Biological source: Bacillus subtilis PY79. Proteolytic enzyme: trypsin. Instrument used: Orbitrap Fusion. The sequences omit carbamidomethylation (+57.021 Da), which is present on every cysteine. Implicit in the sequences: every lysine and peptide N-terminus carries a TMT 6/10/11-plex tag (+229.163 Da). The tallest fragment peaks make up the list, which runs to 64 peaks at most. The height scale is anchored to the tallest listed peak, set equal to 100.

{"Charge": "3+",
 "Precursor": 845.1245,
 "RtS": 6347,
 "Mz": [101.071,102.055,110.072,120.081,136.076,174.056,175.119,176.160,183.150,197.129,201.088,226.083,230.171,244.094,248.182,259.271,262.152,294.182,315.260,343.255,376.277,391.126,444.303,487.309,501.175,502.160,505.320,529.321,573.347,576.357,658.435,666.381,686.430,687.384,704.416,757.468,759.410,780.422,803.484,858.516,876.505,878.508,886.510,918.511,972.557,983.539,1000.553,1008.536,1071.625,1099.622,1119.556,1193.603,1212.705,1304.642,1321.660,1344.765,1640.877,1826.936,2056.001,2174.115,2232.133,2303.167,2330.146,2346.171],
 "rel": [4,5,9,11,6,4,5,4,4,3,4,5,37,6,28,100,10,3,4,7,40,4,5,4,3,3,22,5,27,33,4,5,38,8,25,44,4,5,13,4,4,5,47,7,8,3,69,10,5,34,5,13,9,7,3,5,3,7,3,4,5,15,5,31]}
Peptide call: LTELAENVLQGW[Dioxidation]DVQAEK (high, 90%)
Molecular formula: C106[13C]8H183N25[15N]2O37
Theoretical neutral mass: 2532.3477 Da
Precursor mass error: +1.6 ppm
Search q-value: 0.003
From protein: Spore coat protein I (cotI, O34656)
Location: 30-47
Protein's organism: Bacillus subtilis
Order taken from the database: G11-W12
Annotation:
- 101.07: Imm-Q
- 102.06: Imm-E
- 201.09: internal AE
- 226.08: internal EN-H2O
- 230.17: intact tag
- 244.09: internal EN
- 315.26: a1
- 343.26: b1
- 376.28: y1
- 391.13: internal GW[Dioxidation]D
- 444.30: b2
- 487.31: y2-H2O
- 505.32: y2
- 573.35: b3
- 576.36: y3
- 658.44: a4
- 686.43: b4
- 687.38: y4-NH3
- 704.42: y4
- 757.47: b5
- 803.48: y5
- 858.52: a6
- 886.51: b6
- 918.51: y6
- 972.56: a7
- 1000.55: b7
- 1071.63: a8
- 1099.62: b8
- 1119.56: y7-NH3
- 1193.60: y8
- 1212.71: b9
- 1304.64: y9-NH3
- 1321.66: y9